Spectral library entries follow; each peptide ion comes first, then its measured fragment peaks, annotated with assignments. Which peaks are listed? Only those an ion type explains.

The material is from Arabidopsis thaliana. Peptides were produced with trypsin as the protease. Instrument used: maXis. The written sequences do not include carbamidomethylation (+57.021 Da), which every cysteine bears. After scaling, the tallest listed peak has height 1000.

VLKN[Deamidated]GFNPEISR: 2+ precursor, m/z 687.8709
[242.185,43] (internal LK), [244.127,59] (internal KN[Deamidated]), [262.151,29] (y2), [341.252,20] (b3)
[375.235,28] (y3), [448.217,24] (internal KN[Deamidated]GF), [456.278,52] (b4), [504.280,23] (y4)
[513.304,39] (b5), [572.785,81] (y10-18(2+)), [581.797,161] (y10(2+)), [601.327,238] (y5)
[638.337,31] (y11(2+)), [638.840,34] (y11(2+) iso1), [715.374,94] (y6), [774.412,27] (b7)
[862.441,23] (y7), [919.461,365] (y8), [1016.467,108] (y9-18), [1034.489,1000] (y9)
[1144.563,26] (y10-18), [1162.585,137] (y10)
Posterior probability: 99%